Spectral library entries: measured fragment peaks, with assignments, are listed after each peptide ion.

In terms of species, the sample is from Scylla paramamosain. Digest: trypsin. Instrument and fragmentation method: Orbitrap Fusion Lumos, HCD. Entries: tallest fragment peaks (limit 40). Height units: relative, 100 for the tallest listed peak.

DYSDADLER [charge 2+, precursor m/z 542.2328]
101.071 (I=13)
110.071 (I=14)
120.081 (I=6)
127.086 (I=7)
129.066 (I=8)
129.102 (I=24)
136.076 (I=38) [Imm-Y]
143.118 (I=7)
147.113 (I=10)
175.119 (I=24) [y(1)]
178.303 (I=10)
187.144 (I=100)
203.066 (I=5) [internal SD]
206.081 (I=5)
215.139 (I=9)
226.155 (I=9)
233.092 (I=6)
240.098 (I=6)
251.102 (I=72) [a(2)]
257.160 (I=8)
258.145 (I=13)
267.108 (I=5)
275.171 (I=8)
278.113 (I=12)
279.097 (I=5) [b(2)]
366.129 (I=6) [b(3)]
389.130 (I=5) [internal SDAD]
417.245 (I=23) [y(3)]
480.171 (I=8)
481.175 (I=8)
485.188 (I=5)
499.334 (I=16)
525.313 (I=5)
532.272 (I=7) [y(4)]
603.309 (I=24) [y(5)]
718.335 (I=14) [y(6)]
805.367 (I=39) [y(7)]
868.421 (I=7)
869.423 (I=13)
929.455 (I=10)
Estimated probability: 99%

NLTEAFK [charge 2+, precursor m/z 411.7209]
110.071 (I=34)
120.081 (I=100) [Imm-F]
127.086 (I=10)
129.102 (I=54) [y(1)-H2O]
130.086 (I=36) [y(1)-NH3]
136.076 (I=15)
141.102 (I=25)
147.113 (I=58) [y(1)]
155.118 (I=33)
158.092 (I=12)
170.060 (I=8)
175.119 (I=42)
178.302 (I=11)
183.113 (I=51)
191.118 (I=14)
197.128 (I=8)
200.139 (I=79) [a(2)]
201.087 (I=9) [internal EA]
201.123 (I=21)
203.102 (I=20) [internal TE-CO]
231.097 (I=57) [internal TE]
233.165 (I=8)
272.171 (I=16)
276.170 (I=11) [y(2)-H2O]
294.181 (I=63) [y(2)]
295.129 (I=19)
302.134 (I=49) [internal TEA]
333.188 (I=16)
354.165 (I=11)
365.218 (I=39) [y(3)]
424.171 (I=9)
431.235 (I=10)
446.271 (I=9)
447.275 (I=10)
476.250 (I=17) [y(4)-H2O]
494.260 (I=16) [y(4)]
495.208 (I=8)
528.288 (I=10)
594.342 (I=12)
595.308 (I=28) [y(5)]
Estimated probability: 99%

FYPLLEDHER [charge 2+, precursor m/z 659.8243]
102.055 (I=11) [Imm-E]
110.071 (I=47) [Imm-H]
120.081 (I=85) [Imm-F]
127.087 (I=15)
129.102 (I=23)
136.076 (I=80) [Imm-Y]
143.118 (I=22)
157.133 (I=20)
158.092 (I=12) [y(1)-NH3]
159.076 (I=12)
171.113 (I=20)
175.119 (I=81) [y(1)]
178.304 (I=23)
183.149 (I=56) [internal PL-CO]
185.128 (I=12)
187.071 (I=10)
187.144 (I=19)
201.087 (I=10)
211.144 (I=34) [internal PL]
215.139 (I=10)
217.082 (I=20) [internal ED-CO]
226.118 (I=13)
245.076 (I=34) [internal ED]
283.144 (I=37) [a(2)]
300.155 (I=11)
316.113 (I=28)
383.204 (I=11)
400.230 (I=100)
424.193 (I=10) [y(3)-NH3]
441.220 (I=73) [y(3)]
556.247 (I=25) [y(4)]
565.308 (I=13)
594.310 (I=27)
685.289 (I=31) [y(5)]
798.372 (I=73) [y(6)]
845.497 (I=30)
888.450 (I=10)
888.505 (I=19)
911.457 (I=46) [y(7)]
1008.509 (I=63) [y(8)]
Estimated probability: 99%

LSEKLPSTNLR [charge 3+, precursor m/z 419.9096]
110.071 (I=22)
120.081 (I=23)
127.086 (I=6)
129.102 (I=70)
136.076 (I=13)
158.092 (I=8) [y(1)-NH3]
173.128 (I=9) [a(2)]
175.119 (I=35) [y(1)]
183.113 (I=6) [b(2)-H2O]
189.087 (I=8) [internal ST]
197.165 (I=5)
201.123 (I=5) [b(2)]
216.098 (I=5) [internal TN]
240.134 (I=16)
255.145 (I=14)
270.181 (I=6)
271.176 (I=5) [y(2)-NH3]
272.171 (I=5)
274.187 (I=5)
288.203 (I=7) [y(2)]
292.039 (I=7)
343.209 (I=7)
371.228 (I=5) [internal EKL]
385.219 (I=5) [y(3)-NH3]
400.182 (I=5) [internal PSTN]
402.246 (I=6) [y(3)]
440.249 (I=9) [b(4)-H2O]
456.292 (I=20)
458.260 (I=16) [b(4)]
486.339 (I=5)
503.293 (I=9) [y(4)]
555.361 (I=7)
587.386 (I=6)
590.325 (I=16) [y(5)]
612.382 (I=35)
669.367 (I=11) [y(6)-H2O]
670.348 (I=7) [y(6)-NH3]
687.377 (I=100) [y(6)]
800.460 (I=18) [y(7)]
928.556 (I=5) [y(8)]
Estimated probability: 99%